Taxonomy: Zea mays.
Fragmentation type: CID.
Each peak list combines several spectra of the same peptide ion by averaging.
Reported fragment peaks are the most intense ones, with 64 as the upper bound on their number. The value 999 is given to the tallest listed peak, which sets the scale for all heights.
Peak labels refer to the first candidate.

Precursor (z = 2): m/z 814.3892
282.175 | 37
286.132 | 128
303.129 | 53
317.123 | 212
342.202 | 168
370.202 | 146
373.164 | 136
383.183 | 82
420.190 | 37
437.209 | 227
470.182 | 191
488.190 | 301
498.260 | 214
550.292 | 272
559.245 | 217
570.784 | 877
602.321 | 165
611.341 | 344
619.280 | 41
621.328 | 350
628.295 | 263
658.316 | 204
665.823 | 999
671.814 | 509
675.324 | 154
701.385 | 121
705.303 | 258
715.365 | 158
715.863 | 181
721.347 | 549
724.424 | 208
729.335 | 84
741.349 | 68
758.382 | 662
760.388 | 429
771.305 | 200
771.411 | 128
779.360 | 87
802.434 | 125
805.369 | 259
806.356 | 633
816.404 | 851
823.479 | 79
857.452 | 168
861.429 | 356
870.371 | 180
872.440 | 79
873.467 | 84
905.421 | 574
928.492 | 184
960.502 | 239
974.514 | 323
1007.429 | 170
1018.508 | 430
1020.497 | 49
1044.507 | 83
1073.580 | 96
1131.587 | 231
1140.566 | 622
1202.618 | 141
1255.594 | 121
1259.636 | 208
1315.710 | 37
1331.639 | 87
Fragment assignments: 437.209 is y3; 550.292 is y4; 621.328 is y5; 758.382 is y6; 857.452 is y7; 928.492 is y8; 1140.566 is y10; 570.784 is y10²⁺; 1255.594 is y11; 628.295 is y11²⁺; 671.814 is y12²⁺; 721.347 is y13²⁺; 286.132 is b3; 373.164 is b4; 488.190 is b5; 771.305 is b8; 870.371 is b9; 1007.429 is b10; 470.182 is b5-H2O; 805.369 is p-H2O²⁺; 383.183 is internal PDAV
Best candidate: ADVSDPDAVHALFDR
Confidence in the match: 99%
Mods: none
Theoretical neutral mass: 1626.7638 Da
Bonds covered: 10 of 14